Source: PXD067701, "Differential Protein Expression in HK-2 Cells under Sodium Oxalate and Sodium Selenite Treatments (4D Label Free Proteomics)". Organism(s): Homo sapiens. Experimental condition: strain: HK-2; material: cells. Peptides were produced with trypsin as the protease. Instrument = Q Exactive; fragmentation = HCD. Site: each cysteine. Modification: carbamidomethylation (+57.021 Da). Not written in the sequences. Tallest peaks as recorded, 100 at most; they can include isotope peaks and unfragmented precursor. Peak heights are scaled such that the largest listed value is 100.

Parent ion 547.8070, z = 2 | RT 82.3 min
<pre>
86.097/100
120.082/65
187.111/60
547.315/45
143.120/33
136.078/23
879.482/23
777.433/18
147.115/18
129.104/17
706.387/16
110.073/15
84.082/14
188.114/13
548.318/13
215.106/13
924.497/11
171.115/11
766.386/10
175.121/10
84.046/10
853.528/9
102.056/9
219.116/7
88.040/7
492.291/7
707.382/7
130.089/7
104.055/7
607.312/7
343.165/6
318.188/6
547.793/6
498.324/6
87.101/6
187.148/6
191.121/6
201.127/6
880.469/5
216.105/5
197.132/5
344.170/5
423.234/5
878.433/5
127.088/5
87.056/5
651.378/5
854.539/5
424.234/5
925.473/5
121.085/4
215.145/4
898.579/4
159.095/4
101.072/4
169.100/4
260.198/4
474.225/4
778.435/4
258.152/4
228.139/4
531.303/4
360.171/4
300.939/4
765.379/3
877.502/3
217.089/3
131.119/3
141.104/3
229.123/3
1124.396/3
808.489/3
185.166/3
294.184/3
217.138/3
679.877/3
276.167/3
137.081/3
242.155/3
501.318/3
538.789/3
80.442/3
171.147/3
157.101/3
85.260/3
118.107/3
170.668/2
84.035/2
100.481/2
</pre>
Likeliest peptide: GIFAVDTMLK (0.95)
Mods: none
Formula: C50H83N11O14S
Calculated monoisotopic mass: 1093.5842 Da
Precursor error: +13.9 ppm
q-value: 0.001
Source protein: E3 ubiquitin-protein ligase TRIP12 (TRIP12, Q14669)
Location: 742-751
Neutral mass: 1093.599 Da
Matched peaks: 147.115: y1; 260.198: y2; 492.291: y4; 607.312: y5; 706.387: y6; 777.433: y7; 924.497: y8; 171.115: b2; 318.188: b3; 129.104: y1-H2O; 130.089: y1-NH3; 143.120: a2; 538.789: p-H2O^2; 187.111: int(VD-CO); 191.121: int(FA-CO); 215.106: int(VD); 219.116: int(FA); 84.082: imm K-NH3; 86.097: imm L/I; 88.040: imm D; 104.055: imm M; 120.082: imm F; 87.101: imm L/I+i; 121.085: imm F+i; 188.114: int(VD-CO)+i; 778.435: y7+i